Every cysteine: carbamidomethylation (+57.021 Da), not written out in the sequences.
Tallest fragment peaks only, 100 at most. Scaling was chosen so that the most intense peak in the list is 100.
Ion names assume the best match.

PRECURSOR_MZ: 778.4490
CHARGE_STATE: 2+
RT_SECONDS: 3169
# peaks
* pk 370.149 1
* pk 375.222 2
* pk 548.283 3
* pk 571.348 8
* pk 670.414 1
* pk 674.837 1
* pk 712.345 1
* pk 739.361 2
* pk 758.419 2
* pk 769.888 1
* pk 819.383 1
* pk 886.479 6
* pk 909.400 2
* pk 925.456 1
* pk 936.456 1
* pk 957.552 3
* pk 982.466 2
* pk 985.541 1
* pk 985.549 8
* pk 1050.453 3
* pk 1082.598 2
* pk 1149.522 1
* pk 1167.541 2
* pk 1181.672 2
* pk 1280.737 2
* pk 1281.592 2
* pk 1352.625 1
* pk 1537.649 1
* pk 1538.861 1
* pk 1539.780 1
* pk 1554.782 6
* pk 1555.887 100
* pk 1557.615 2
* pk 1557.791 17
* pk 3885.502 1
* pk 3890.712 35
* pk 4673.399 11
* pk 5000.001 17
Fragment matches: 375.222 (y3); 548.283 (b4); 571.348 (y5); 670.414 (y6); 758.419 (b6); 886.479 (b7); 957.552 (a8); 985.549 (b8); 1082.598 (b9); 1181.672 (b10); 1280.737 (b11); 1555.887 (p)
Plausible peptides:
  RYEVPLQVPVVEK, fairly confident
Modified residues: none
Precursor neutral mass: 1554.883 Da
Order not shown by the fragments: R1-V4, P5-L6, E12-K13

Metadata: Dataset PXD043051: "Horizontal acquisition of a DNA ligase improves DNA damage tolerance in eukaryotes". The sample material stems from Adineta vaga. Soluble protein extraction by Dounce lysis, dialysis, FASP tryptic digestion, nanoUHPLC (C18 25 cm) on timsTOF Pro (Bruker) nanoLC-MS/MS. Conditions of this sample: material: whole animal soluble protein extract. Enzyme used for proteolysis: trypsin. Recorded on timsTOF Pro.